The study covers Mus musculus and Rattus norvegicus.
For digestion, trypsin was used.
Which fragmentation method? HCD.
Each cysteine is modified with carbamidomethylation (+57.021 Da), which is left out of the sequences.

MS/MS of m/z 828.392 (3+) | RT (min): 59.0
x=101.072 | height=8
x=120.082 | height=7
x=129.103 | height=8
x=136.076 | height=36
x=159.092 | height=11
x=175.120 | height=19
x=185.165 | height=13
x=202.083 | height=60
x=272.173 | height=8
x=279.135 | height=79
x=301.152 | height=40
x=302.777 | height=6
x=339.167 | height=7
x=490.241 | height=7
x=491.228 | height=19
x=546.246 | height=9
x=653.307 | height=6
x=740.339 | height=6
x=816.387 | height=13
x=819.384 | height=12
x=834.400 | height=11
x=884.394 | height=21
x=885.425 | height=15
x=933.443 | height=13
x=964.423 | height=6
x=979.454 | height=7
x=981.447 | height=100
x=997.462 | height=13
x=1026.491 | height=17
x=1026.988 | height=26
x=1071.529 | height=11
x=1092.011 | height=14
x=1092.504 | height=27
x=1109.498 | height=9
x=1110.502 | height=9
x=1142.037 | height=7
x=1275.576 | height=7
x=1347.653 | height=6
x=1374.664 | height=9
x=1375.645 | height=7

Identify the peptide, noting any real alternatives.
SNVMWLDRDGTVQPGSSYWER, probability 0.99

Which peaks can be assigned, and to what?
y8 at 981.447; b2 at 202.083; b3 at 301.152; imm(Y) at 136.076; y18++ isotope at 1092.504; y17++ isotope at 1026.988; y7 at 884.394; y8++ at 491.228; y1 at 175.120; y17++ at 1026.491; y18++ at 1092.011; b18++ at 997.462; y16++ at 933.443; y14++ at 819.384; imm(W) at 159.092; y9-H2O++ at 546.246; b12 at 1374.664; y9 isotope at 1110.502; y9 at 1109.498; imm(Q) at 101.072; b11 at 1275.576; y3 at 490.241; y4 at 653.307; y8-NH3 at 964.423; y5 at 740.339

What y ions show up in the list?
y1, y3, y4, y5, y7, y8, y9, y14, y16, y17 and y18.

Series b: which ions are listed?
b2, b3, b11, b12 and b18.

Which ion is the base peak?
The ion y8 gives the peak at m/z 981.447; it corresponds to the last 8 residues (PGSSYWER), charge 1+.

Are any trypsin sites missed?
Yes, 1: after R8.